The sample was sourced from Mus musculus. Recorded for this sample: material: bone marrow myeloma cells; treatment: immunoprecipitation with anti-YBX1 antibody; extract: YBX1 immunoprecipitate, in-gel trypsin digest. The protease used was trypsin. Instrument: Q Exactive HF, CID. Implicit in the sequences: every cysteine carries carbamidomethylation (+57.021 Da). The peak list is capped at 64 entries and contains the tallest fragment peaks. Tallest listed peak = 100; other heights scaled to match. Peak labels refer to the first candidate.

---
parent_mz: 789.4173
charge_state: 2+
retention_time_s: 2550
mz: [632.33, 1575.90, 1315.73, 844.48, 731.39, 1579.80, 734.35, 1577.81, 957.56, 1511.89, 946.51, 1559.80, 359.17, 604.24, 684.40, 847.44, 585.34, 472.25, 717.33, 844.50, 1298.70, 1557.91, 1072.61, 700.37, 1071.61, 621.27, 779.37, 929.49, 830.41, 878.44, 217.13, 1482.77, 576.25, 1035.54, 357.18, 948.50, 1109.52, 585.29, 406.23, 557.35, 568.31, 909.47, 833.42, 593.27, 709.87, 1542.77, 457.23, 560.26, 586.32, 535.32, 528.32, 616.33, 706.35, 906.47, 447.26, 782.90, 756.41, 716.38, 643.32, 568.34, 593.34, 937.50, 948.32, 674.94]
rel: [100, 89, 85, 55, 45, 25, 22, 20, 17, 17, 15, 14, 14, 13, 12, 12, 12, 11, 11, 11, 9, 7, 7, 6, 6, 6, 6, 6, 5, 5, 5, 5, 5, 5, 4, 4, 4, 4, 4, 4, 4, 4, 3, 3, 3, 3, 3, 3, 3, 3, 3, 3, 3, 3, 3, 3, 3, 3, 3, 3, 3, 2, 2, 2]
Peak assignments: [(406.23, "y4"), (632.33, "y6"), (731.39, "y7"), (844.48, "y8"), (957.56, "y9"), (1071.61, "y10"), (1315.73, "y12"), (621.27, "b5"), (734.35, "b6"), (847.44, "b7"), (946.51, "b8"), (1298.70, "y12-NH3"), (604.24, "b5-NH3"), (717.33, "b6-NH3"), (830.41, "b7-NH3"), (593.27, "a5"), (359.17, "internal PFN"), (585.34, "internal PFNLL"), (684.40, "internal PFNLLV"), (1072.61, "y10 13C")]
Potential peptides:
  FDPFNLLVPESATK | 99%
Mods: none
Calculated monoisotopic mass: 1576.8137 Da
Share of listed intensity explained: 58%
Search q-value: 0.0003
Protein match: RIKEN cDNA 2900026A02 gene (2900026A02Rik, A0A1B0GR85)
Neutral mass: 1576.820 Da
Residues the ladder does not order: F1-D2, P3-F4, P9-E10, S11-K14